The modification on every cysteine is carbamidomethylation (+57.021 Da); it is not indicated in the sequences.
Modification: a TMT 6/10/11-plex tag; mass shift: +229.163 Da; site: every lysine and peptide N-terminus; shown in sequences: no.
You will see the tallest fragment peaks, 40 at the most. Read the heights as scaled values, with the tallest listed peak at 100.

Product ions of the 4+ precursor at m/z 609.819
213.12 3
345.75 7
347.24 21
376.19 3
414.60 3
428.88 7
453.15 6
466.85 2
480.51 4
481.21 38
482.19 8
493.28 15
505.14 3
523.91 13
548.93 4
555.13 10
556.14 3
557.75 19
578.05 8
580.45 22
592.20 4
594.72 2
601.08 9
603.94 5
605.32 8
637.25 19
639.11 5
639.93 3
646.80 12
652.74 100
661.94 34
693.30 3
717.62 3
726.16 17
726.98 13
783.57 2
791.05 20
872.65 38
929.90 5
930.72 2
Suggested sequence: NHPDYEEYINLEGTRK (prob. 99%)
Mods: only the fixed ones
Share of listed intensity explained: 77%
Bond coverage: 11 of 15
Species: Mus musculus
Neutral mass: 2435.247 Da
Interpreted peaks: {"345.75": "y4++", "347.24": "b4++", "376.19": "y1", "428.88": "b5++", "453.15": "a2", "466.85": "y6++", "481.21": "b2", "482.19": "b2 13C", "493.28": "b6++", "523.91": "y7++", "557.75": "b7++", "580.45": "y8++", "605.32": "p-H2O++++", "652.74": "y14+++", "661.94": "y9++", "693.30": "b4", "726.16": "y10++", "791.05": "y11++", "872.65": "y12++", "929.90": "y13++"}

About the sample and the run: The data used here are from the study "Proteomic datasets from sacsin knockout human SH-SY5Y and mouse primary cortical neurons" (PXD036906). The sample was prepared from Mus musculus. Digestion protease: trypsin. The method of fragmentation was CID. Expect fragment mass errors of up to 0.5 m/z.